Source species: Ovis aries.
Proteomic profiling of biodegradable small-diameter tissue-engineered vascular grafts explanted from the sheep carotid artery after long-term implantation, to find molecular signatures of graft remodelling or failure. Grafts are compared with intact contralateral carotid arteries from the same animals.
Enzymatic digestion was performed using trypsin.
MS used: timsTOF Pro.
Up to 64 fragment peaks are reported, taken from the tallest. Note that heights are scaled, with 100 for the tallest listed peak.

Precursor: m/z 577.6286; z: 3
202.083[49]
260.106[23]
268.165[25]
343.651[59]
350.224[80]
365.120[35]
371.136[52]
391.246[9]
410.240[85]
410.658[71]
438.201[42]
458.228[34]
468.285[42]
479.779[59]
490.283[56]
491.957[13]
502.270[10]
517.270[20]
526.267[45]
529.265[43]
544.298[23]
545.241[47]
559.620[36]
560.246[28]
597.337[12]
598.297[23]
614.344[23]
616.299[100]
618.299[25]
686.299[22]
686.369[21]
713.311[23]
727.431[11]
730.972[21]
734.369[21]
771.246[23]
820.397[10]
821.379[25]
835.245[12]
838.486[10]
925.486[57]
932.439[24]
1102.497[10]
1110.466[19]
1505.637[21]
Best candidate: LGKDVTLEC[+57.0215]VSAGEPR, 90%
Formula: C72H123N21O26S; Mass error: -1.7 ppm; Residues the ladder does not order: L1-T6, C9-V10, G13-R16
Peak labels: 458.23 -> y4, 529.27 -> y5, 616.30 -> y6, 438.20 -> y8++, 614.34 -> b6, 727.43 -> b7, 598.30 -> y6-H2O